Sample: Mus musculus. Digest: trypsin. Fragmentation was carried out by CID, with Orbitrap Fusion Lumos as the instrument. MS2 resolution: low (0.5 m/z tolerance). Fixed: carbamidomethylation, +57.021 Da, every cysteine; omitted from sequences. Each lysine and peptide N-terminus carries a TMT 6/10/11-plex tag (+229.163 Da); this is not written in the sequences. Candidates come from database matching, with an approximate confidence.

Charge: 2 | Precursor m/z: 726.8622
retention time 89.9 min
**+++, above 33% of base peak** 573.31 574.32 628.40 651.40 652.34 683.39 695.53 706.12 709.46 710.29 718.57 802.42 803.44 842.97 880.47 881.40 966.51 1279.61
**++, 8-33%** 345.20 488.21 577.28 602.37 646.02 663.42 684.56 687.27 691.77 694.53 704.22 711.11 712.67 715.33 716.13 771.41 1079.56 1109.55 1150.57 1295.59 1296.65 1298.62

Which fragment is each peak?
b1 (345.20), y4 (488.21), b3 (573.31), y5 (651.40), b4 (687.27), b5 (802.42), y7 (880.47)

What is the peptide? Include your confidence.
DIDNDYLAER
Confidence in the match: almost certain

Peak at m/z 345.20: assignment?
m/z: 345.20 | Ion: b1 | Description: the first residue (D), charge 1+

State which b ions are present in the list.
b1, b3, b4 and b5.

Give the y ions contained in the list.
y4, y5 and y7.